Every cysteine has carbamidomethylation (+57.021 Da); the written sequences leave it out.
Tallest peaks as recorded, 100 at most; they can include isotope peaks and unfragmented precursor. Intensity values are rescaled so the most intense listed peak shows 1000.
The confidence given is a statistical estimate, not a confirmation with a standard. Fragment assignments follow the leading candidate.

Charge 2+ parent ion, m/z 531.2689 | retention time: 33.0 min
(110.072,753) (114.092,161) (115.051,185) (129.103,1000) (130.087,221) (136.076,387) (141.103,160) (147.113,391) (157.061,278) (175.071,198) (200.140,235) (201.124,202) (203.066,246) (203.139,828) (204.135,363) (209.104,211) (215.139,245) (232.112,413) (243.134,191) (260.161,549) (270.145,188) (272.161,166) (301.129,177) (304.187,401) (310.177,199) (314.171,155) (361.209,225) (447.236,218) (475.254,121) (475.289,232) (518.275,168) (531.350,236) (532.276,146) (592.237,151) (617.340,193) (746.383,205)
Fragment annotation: 147.11 is y1 +K, 310.18 is y2 +Y, 447.24 is y3 +H, 518.28 is y4 +A, 617.34 is y5 +V, 746.38 is y6 +E, 203.07 is b2 +SD, 129.10 is y1-H2O, 130.09 is y1-NH3, 175.07 is a2, 110.07 is H immonium, 136.08 is Y immonium
Best match: SDLEVAHYK (0.99)
Modifications: none; Formula: C47H72N12O16; Explained intensity: 40%; Backbone bonds with an ion: 7 of 8; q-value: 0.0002; Protein: Complement component C8 beta chain (C8B, A0A3Q2LBD1); Residues: 297-305; Organism: Equus caballus

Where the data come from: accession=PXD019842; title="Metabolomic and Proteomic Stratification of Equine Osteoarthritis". The analysed material came from Equus caballus. Sample conditions: material: synovial fluid; extract: ProteoMiner depleted. Enzymatic digestion was performed using trypsin. These spectra were measured on Q Exactive.